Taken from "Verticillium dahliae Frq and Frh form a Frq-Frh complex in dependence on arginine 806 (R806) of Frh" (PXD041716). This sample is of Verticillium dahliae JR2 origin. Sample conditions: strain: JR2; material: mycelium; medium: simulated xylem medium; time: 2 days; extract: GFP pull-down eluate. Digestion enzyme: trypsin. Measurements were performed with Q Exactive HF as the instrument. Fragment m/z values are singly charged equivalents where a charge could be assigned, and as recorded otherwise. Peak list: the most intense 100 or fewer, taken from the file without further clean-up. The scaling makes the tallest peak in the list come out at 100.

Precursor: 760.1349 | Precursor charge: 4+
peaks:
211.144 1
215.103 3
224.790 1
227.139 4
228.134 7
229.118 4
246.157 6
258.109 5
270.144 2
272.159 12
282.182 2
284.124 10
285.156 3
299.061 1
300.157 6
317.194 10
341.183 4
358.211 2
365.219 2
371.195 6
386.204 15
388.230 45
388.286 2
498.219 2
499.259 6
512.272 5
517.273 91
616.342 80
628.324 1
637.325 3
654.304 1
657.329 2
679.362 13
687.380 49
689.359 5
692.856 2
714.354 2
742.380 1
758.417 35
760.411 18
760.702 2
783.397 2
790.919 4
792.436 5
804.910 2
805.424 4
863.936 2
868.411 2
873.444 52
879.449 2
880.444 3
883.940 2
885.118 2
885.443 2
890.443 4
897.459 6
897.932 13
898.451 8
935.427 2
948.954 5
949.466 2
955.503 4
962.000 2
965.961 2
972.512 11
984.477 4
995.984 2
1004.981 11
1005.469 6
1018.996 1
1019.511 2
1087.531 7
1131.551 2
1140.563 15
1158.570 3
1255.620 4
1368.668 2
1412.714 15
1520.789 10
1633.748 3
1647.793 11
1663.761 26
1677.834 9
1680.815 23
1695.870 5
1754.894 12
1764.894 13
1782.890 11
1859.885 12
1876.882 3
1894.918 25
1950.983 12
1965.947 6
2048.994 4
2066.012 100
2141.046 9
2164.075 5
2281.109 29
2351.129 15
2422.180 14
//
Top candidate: not identified
Neutral mass: 3036.510 Da